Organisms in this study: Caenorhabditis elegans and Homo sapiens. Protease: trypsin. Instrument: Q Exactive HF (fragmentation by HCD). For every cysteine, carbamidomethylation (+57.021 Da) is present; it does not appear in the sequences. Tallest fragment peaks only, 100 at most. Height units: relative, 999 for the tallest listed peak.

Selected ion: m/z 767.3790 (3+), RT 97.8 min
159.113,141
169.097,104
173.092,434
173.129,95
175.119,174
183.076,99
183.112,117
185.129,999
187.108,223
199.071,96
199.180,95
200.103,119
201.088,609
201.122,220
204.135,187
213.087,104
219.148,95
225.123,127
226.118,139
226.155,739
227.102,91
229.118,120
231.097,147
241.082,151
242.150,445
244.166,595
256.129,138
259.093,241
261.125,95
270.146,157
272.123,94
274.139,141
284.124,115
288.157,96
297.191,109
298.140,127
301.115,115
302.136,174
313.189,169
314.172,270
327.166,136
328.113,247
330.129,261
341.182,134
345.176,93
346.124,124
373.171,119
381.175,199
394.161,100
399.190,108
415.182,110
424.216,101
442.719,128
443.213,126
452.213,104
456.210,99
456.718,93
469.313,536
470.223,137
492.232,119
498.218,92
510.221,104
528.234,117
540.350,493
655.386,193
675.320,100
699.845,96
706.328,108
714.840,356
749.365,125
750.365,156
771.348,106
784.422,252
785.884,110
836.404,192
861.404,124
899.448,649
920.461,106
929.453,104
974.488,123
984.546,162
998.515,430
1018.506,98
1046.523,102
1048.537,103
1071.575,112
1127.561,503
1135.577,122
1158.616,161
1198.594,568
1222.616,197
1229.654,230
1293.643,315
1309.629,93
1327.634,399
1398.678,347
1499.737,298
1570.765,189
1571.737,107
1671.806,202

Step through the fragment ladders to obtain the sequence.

The precursor, m/z 767.3790 with charge state 3+, has neutral mass 2299.115 Da.

y fragments, read from the C-terminus, starting with one water and one proton (19.018):
y2 244.166: +225.148 = perhaps K + P (order unknown)
y4 469.313: +225.147 = perhaps K + P (order unknown)
y5 540.350: +71.037 = A
y6 655.386: +115.036 = D
y7 784.422: +129.036 = E
y8 899.448: +115.026 = D
y9 998.515: +99.067 = V
y10 1127.561: +129.046 = E
y11 1198.594: +71.033 = A
y12 1327.634: +129.040 = E
y13 1398.678: +71.044 = A
y14 1499.737: +101.059 = T
y15 1570.765: +71.028 = A
y16 1671.806: +101.041 = T
From the final y ion to the full peptide (MH+): 628.32 = an unassigned stretch

b ions in order from the N-terminus, measured from a proton (1.007):
b2 185.129: +184.122 = perhaps A + L/I (order unknown)
b3 314.172: +129.043 = E
b4 443.213: +129.041 = E

Given the precursor mass, the b ion at 443.213 and the y ion at 1671.806 break bonds that are 186.11 apart: perhaps S + V (order unknown)

Putting the steps together: <gap 184.122>EE<gap 186.11>TATAEAEVDEDA<gap 225.147><gap 225.148>. This is not a full sequence.

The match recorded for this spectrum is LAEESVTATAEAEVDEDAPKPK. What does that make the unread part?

LA accounts for the 184.122 gap (calc. 184.121).
SV accounts for the 186.11 gap (calc. 186.100).
PK accounts for the 225.147 gap (calc. 225.148).
PK accounts for the 225.148 gap (calc. 225.148).
Calculated mass 2299.107 Da; observed 2299.115 Da.

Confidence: near certain
What each peak is: 185.129 = b(2) | 226.155 = y(2)-H2O | 899.448 = y(8) | 244.166 = y(2) | 1198.594 = y(11) | 469.313 = y(4) | 1127.561 = y(10) | 540.350 = y(5) | 998.515 = y(9) | 1327.634 = y(12) | 1398.678 = y(13) | 1499.737 = y(14) | 314.172 = b(3) | 330.129 = internal-AEE | 784.422 = y(7) | 328.113 = internal-EES-H2O | 1671.806 = y(16) | 655.386 = y(6) | 836.404 = y(16)(2+) | 1570.765 = y(15) | 302.136 = internal-TAE | 270.146 = internal-SVT-H2O | 750.365 = y(14)(2+) | 274.139 = internal-TAT | 256.129 = internal-TAT-H2O | 443.213 = b(4) | 346.124 = internal-EES | 373.171 = internal-ATAE | 284.124 = internal-DAP | 415.182 = internal-AEVD | 785.884 = y(15)(2+) | 297.191 = internal-APK | 920.461 = y(18)-H2O(2+) | 929.453 = y(18)(2+) | 288.157 = internal-SVT | 699.845 = y(13)(2+) | 272.123 = internal-AEA | 345.176 = internal-TATA | 1309.629 = y(12)-H2O